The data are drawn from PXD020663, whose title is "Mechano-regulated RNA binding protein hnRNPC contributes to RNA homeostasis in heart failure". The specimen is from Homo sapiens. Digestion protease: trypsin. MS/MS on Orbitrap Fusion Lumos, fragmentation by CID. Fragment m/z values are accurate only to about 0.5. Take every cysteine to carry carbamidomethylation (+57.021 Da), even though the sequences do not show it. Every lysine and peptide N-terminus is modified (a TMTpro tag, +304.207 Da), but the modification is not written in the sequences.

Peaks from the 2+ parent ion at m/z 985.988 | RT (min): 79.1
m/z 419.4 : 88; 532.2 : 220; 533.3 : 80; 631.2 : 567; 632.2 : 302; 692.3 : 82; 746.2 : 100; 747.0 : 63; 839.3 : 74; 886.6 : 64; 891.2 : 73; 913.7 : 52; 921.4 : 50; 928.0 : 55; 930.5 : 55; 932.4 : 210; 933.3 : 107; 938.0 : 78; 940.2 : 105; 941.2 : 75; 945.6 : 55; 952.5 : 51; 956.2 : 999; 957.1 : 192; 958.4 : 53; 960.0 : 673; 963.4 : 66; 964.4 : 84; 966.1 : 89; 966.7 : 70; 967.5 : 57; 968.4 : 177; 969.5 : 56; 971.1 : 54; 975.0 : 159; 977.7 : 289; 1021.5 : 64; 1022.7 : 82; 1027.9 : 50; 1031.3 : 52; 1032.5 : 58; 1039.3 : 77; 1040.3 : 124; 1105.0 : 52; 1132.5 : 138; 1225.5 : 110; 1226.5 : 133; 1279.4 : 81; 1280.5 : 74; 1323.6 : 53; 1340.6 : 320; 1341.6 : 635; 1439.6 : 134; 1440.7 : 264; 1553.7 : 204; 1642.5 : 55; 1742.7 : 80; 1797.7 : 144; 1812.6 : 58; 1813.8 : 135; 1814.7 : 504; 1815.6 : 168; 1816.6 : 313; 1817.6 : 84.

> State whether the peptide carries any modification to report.
No, none to report.

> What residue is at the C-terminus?
R, arginine.

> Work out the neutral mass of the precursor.
It is 1969.961 Da, since (m/z − 1.00728) × 2 gives that value.

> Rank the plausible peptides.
{"NICFTVWDVGGQDR": 0.99}

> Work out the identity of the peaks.
- y6, 631.2
- y7, 746.2
- y8, 932.4
- y9, 1031.3
- y10, 1132.5
- y11, 1279.4
- y12, 1439.6
- b1, 419.4
- b3, 692.3
- b4, 839.3
- b5, 940.2
- b7, 1225.5
- b8, 1340.6
- b11, 1553.7
- b6-H2O, 1021.5
- b8-NH3, 1323.6
- y5 or b2, 532.2
- y6 isotope, 632.2
- y7 isotope, 747.0
- y8 isotope, 933.3
- b5 isotope, 941.2
- y11 isotope, 1280.5